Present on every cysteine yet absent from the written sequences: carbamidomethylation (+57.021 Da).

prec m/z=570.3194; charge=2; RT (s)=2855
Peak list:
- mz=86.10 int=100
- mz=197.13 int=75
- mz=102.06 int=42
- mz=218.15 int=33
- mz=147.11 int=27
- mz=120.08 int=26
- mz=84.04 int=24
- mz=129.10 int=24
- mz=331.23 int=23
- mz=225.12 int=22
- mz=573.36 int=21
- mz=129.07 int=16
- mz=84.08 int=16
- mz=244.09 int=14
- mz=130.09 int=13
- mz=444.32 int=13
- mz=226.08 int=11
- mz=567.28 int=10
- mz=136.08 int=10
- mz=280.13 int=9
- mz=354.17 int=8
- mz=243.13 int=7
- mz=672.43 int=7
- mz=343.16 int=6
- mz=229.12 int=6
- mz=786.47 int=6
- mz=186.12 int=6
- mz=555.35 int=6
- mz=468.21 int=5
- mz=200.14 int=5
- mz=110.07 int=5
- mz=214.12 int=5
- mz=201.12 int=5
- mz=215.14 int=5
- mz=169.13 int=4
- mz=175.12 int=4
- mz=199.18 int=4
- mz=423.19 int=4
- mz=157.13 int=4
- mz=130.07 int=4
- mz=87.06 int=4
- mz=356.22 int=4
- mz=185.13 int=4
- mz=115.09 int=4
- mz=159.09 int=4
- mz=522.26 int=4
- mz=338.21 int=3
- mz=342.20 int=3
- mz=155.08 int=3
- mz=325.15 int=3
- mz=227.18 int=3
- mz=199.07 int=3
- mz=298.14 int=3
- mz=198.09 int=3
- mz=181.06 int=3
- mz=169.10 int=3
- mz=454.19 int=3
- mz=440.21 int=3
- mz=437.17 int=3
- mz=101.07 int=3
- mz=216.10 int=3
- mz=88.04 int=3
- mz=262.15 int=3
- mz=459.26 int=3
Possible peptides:
1. [Gln->pyro-Glu]-QIENVEILAK, 0.99
Mods: cyclisation to pyroglutamate on the N-terminus
Monoisotopic mass: 1138.6234 Da
Error: +0.8 ppm
Bond coverage: 8 of 9
Organism: Aliivibrio salmonicida
Precursor neutral mass: 1138.624 Da
Fragment ions: 147.11 y1, 218.15 y2, 331.23 y3, 444.32 y4, 573.36 y5, 672.43 y6, 786.47 y7, 225.12 b2, 354.17 b3, 468.21 b4, 567.28 b5, 129.10 y1-H2O, 130.09 y1-NH3, 200.14 y2-H2O, 201.12 y2-NH3, 555.35 y5-H2O, 84.04 a1, 197.13 a2, 440.21 a4, 157.13 LA-CO internal, 185.13 LA internal, 186.12 NV-CO internal, 199.18 IL-CO internal, 214.12 NV internal, 215.14 IE-CO internal, 216.10 EN-CO internal, 226.08 EN-H2O internal, 227.18 IL internal, 229.12 VE internal, 243.13 IE internal, 244.09 EN internal, 325.15 ENV-H2O internal, 338.21 EIL-H2O internal, 342.20 VEI internal, 343.16 ENV internal, 356.22 EIL internal, 84.08 imm(K-NH3), 86.10 imm(L/I), 87.06 imm(N), 101.07 imm(Q), 102.06 imm(E)

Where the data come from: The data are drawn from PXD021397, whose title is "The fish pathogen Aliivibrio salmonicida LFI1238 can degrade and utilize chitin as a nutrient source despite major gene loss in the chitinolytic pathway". The material is from Aliivibrio salmonicida LFI1238. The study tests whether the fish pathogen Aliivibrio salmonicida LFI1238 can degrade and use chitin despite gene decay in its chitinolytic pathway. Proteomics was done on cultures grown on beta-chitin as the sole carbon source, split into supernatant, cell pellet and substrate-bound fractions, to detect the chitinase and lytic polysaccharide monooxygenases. The sample: strain: LFI1238; medium: minimal medium with 1% beta-chitin as sole carbon source; time: mid-exponential phase. The protease here was trypsin. Acquisition: HCD on Q Exactive.